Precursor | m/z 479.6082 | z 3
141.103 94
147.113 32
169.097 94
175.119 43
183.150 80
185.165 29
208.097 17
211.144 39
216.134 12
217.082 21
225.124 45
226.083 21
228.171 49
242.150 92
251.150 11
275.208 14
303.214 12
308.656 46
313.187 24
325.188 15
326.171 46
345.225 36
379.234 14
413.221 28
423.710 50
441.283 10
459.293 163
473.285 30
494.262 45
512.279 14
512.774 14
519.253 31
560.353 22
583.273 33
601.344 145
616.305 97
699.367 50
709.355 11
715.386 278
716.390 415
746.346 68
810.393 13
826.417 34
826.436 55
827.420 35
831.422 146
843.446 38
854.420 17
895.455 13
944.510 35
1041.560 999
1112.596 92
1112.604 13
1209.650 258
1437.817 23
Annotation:
- y9, 1041.560
- y6, 716.390
- y11, 1209.650
- y4, 459.293
- y7, 831.422
- internal-PA-CO, 141.103
- internal-PA, 169.097
- y10, 1112.596
- y6-NH3, 699.367
- b2, 228.171
- internal-PID, 326.171
- internal-PAPID, 494.262
- b2-NH3, 211.144
- y8, 944.510
- internal-PIDQE, 583.273
- y1, 147.113
- internal-PSK, 313.187
- y9-NH3++, 512.774
- b4-NH3, 379.234
- y9-H2O++, 512.279
- y2, 275.208
- internal-SK, 216.134
- y4-H2O, 441.283
Proposed sequence: VKPAPIDQEPSKK
Confidence in the match: very strong
Matched intensity: 65%
Bonds covered: 9 of 12
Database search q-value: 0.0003
Precursor neutral mass: 1435.803 Da

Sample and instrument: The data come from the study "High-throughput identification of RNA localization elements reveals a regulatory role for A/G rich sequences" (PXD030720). Source species: Mus musculus. Sample details: material: RNA pull-down eluate from differentiated neuronal cell lysate; extract: desthiobiotinylated RNA affinity purification. Proteolysis: trypsin. The experiment used Q Exactive HF as its mass spectrometer. These are deconvoluted peaks, so an ion of higher charge, the precursor included, can appear at its 1+ m/z.